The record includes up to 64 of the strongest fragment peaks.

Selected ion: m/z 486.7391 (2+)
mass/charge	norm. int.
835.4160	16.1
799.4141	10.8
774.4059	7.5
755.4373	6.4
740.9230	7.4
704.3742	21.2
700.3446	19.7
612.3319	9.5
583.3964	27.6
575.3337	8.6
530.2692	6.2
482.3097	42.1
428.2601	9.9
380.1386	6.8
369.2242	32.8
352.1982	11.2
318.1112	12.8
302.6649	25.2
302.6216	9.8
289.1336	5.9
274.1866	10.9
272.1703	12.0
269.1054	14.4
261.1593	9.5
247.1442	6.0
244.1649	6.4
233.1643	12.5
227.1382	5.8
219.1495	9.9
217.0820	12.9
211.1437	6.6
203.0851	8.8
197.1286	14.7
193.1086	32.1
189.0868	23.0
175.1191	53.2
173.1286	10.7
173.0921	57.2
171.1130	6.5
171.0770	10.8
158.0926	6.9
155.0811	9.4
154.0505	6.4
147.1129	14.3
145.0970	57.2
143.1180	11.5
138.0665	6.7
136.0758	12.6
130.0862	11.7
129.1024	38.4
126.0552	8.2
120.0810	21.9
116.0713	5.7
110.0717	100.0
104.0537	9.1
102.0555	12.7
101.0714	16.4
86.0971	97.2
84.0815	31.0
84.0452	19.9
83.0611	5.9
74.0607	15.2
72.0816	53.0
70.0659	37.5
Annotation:
| m/z | ion |
|---|---|
| 110.0717 | H immonium |
| 86.0971 | L/I immonium |
| 175.1191 | y(1) |
| 72.0816 | V immonium |
| 704.3742 | y(6) |
| 84.0452 | E-H2O immonium |
| 835.4160 | y(7) |
| 269.1054 | b(2) |
| 102.0555 | E immonium |
| 104.0537 | M immonium |
| 575.3337 | y(5) |
| 158.0926 | y(1)-NH3 |
| 380.1386 | b(3)-H2O |
| 289.1336 | y(2)-NH3 |
Candidate: HMELGVMR
Certainty: 99%
Alternative assignments: none
Molecular formula: C40H69N13O11S2
Theoretical neutral mass: 971.4681 Da
Share of listed intensity explained: 35%
Cleavages seen: 4 of 7
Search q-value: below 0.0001
Neutral mass: 971.464 Da

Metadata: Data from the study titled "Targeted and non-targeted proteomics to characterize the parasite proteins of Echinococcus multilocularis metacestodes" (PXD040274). Sample organism: Echinococcus multilocularis. The sample: material: metacestode vesicle tissue; method: nanoLC C18, Q Exactive, data-dependent label-free. Proteolysis: trypsin. Ion dissociation was performed by HCD.